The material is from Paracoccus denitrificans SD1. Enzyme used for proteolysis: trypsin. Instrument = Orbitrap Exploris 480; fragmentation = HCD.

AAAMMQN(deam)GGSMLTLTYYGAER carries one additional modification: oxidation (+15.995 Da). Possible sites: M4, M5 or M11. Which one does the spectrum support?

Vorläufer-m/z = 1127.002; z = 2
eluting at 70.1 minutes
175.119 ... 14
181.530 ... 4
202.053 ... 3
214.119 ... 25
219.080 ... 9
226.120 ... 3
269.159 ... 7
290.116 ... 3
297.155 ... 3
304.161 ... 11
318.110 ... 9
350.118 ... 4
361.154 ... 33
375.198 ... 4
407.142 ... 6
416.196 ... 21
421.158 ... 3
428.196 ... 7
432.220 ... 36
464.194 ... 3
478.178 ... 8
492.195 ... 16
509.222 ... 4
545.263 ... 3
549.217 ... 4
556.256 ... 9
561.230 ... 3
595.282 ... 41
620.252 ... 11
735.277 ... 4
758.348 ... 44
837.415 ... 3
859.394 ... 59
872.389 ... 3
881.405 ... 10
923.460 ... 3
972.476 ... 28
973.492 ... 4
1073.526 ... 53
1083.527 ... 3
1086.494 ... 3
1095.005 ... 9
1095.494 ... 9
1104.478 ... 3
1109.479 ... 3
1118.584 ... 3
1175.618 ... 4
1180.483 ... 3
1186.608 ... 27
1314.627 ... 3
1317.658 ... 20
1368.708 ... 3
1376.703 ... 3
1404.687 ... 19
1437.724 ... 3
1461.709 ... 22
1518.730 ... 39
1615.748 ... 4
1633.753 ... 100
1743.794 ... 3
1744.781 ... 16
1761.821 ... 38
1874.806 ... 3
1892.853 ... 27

The site is M4, and the peptide is written AAAM(ox)MQN(deam)GGSMLTLTYYGAER. Judged by b4 at 361.154 and y17 at 1892.853, the fit is to M4 and not to M5. y14 at 1518.730, y15 at 1633.753 and y16 at 1761.821 can be explained by M4 but not by M11.

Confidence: 99%
Peak annotations: 175.119 [y1]; 304.161 [y2]; 375.198 [y3]; 432.220 [y4]; 595.282 [y5]; 758.348 [y6]; 859.394 [y7]; 972.476 [y8]; 1073.526 [y9]; 1186.608 [y10]; 1317.658 [y11]; 1404.687 [y12]; 1461.709 [y13]; 1518.730 [y14]; 1633.753 [y15]; 1761.821 [y16]; 881.405 [y16++]; 1892.853 [y17]; 214.119 [b3]; 361.154 [b4]; 492.195 [b5]; 620.252 [b6]; 735.277 [b7]; 1180.483 [b12]; 1615.748 [y15-H2O]; 1743.794 [y16-H2O]; 1744.781 [y16-NH3]; 297.155 [b4-CH4SO]; 428.196 [b5-CH4SO]; 556.256 [b6-CH4SO]; 1095.005 [precursor-CH4SO++]; 219.080 [int AM(ox)]; 290.116 [int AAM(ox)]; 350.118 [int AM(ox)M]; 407.142 [int M(ox)MQ]; 421.158 [int AAM(ox)M]; 478.178 [int AM(ox)MQ]